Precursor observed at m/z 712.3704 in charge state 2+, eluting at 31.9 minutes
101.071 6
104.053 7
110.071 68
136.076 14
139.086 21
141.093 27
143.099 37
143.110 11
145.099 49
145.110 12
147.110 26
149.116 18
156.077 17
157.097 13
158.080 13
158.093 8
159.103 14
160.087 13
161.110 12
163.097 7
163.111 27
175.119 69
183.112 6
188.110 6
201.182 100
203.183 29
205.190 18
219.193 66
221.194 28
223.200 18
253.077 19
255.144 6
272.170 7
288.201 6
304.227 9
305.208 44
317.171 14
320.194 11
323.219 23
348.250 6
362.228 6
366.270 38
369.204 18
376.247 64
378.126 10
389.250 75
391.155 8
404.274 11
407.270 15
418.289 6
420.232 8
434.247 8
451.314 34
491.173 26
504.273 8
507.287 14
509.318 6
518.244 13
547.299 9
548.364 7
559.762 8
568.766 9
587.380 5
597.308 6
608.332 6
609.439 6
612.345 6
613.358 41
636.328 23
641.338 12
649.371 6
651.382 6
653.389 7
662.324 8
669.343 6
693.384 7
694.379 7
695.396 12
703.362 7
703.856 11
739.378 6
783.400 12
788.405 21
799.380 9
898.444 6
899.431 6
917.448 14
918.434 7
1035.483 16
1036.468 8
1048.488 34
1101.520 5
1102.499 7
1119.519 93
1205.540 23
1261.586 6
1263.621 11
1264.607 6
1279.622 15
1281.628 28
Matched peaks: 104.05 Imm-M, 110.07 Imm-H, 158.09 y(1)-17, 175.12 y(1), 288.20 y(2), 348.25 a(1), 376.25 b(1), 389.25 y(3), 504.27 y(4), 507.29 b(2), 518.24 b(6)^2+, 559.76 b(7)-18^2+, 568.77 b(7)^2+, 608.33 a(3), 636.33 b(3), 641.34 y(5), 703.36 prec-18^2+, 703.86 prec-17^2+, 783.40 b(4), 788.41 y(6), 899.43 y(7)-18, 917.45 y(7), 1035.48 b(6), 1048.49 y(8)
Leading candidate: (+304.21)-AMEFHDTLR
How sure: 99%
Mods: an iTRAQ 8-plex tag on the N-terminus
Elemental formula: C55[13C]7H98N17[15N]O18S
Monoisotopic mass: 1422.7232 Da
Precursor mass error: +2.1 ppm
Backbone bonds with an ion: 8 of 8
From protein: Dystonin (C7M84_001424, A0A423TTR8)
Residues: 2884-2892
Residues the ladder does not order: none

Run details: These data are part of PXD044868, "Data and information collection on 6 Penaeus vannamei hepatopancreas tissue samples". The sample comes from Penaeus vannamei. Sample details: material: hepatopancreas; treatment: white spot syndrome virus infection; time: 12 h post infection. Protein digestion was performed with trypsin. Mass spectrometer: Q Exactive HF.